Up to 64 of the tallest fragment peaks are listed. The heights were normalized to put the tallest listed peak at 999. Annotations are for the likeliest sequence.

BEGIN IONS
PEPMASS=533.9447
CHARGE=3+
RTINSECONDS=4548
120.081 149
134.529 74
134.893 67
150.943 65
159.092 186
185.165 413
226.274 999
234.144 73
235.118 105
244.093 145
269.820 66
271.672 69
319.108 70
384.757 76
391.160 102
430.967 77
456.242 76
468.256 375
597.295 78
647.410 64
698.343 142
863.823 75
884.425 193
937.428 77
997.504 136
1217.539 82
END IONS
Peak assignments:
234.14 → y2 +SK
468.26 → y4 +PH
597.30 → y5 +E
698.34 → y6 +T
884.43 → y7 +W
997.50 → y8 +I
456.24 → b5
185.17 → a2
235.12 → internal PH
244.09 → internal DAG
391.16 → internal DAGF
120.08 → immonium F
159.09 → immonium W
Best candidate: LVDAGFIWTEPHSK
Estimated confidence: very high
Molecular formula: C75H110N18O21
Calculated monoisotopic mass: 1598.8093 Da
Precursor mass error: +1.9 ppm
Intensity explained: 54%
Cleavages seen: 7 of 13
Neutral mass: 1598.812 Da

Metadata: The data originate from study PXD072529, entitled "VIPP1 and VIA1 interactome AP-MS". Species in the dataset: Synechocystis sp. PCC 6803 and Chlamydomonas reinhardtii. Experimental condition: extract: co-immunoprecipitation eluate, in-gel trypsin digest. Digest: trypsin. Fragmentation type: HCD.